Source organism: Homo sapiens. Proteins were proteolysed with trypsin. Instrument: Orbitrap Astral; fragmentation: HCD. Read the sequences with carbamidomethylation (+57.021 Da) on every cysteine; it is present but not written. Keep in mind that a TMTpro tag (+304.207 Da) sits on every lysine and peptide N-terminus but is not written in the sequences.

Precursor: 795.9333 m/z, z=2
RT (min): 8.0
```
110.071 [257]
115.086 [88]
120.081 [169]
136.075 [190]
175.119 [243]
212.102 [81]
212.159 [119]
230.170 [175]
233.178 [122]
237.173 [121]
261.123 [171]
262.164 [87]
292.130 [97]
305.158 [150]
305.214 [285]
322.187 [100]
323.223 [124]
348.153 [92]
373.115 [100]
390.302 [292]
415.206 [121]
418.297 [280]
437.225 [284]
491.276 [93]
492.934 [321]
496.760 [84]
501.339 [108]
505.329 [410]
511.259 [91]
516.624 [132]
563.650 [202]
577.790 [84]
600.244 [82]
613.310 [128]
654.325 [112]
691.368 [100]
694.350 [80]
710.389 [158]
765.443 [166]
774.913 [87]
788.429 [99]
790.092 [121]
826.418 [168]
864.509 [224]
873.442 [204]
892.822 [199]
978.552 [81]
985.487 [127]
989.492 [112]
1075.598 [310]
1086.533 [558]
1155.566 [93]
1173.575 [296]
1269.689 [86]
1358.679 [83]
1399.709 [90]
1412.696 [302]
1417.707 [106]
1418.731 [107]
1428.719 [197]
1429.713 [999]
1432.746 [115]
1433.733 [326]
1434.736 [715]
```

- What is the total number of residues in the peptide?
  It contains 10 residues.

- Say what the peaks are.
  175.119 (y1), 322.187 (y2), 613.310 (y4), 826.418 (y6), 989.492 (y7), 1086.533 (y8), 1173.575 (y9), 418.297 (b1), 505.329 (b2), 765.443 (b4), 864.509 (b5), 978.552 (b6), 1269.689 (b8), 305.158 (y2-NH3), 1155.566 (y9-H2O), 1399.709 (b9-NH3), 390.302 (a1), 348.153 (internal-SPY), 120.081 (F immonium), 136.075 (Y immonium), 305.214 (cleaved tag)

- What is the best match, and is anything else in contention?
  LSPYVNYQFR
Conf.: 99%

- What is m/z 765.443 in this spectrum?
  m/z 765.443 = b4; the first 4 residues (LSPY), charge 1+.